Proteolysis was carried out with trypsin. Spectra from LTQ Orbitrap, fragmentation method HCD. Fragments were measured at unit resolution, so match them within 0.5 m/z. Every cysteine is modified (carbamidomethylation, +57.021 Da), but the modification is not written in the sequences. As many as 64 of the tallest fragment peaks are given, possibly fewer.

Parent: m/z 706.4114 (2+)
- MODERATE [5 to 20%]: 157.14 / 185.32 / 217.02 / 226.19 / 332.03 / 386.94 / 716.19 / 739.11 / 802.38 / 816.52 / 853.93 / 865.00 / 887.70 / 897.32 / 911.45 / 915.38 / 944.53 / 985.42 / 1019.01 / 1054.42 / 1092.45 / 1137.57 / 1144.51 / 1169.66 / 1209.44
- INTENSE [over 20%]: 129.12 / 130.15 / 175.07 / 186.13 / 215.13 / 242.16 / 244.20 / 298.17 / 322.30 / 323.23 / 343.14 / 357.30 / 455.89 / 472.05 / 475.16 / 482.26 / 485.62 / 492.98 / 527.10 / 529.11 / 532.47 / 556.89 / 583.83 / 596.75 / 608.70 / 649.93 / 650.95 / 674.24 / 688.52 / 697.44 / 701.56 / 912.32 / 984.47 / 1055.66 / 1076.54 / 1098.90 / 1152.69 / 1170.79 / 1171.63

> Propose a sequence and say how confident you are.
1. IKDAPAQTVEVLK (confident, 99%)

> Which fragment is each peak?
688.52 = y6; 816.52 = y7 +Q; 887.70 = y8 +A; 984.47 = y9 +P; 492.98 = y9++; 1055.66 = y10 +A; 1170.79 = y11 +D; 649.93 = y12++ +K; 242.16 = b2 +IK; 357.30 = b3 +D; 1152.69 = b11; 129.12 = y1-H2O; 697.44 = p-H2O++; 985.42 = y9 isotope; 1171.63 = y11 isotope

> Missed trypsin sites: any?
Missed sites: 1, after K2.

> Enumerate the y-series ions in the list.
y6, y7, y8, y9, y10, y11 and y12.

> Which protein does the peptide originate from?
Vitellogenin 5 precursor (vtg5, A0A8M1N6R0), residues 303 to 315.

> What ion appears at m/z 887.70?
Assignment for m/z 887.70: y8, i.e. the last 8 residues (AQTVEVLK), charge 1+.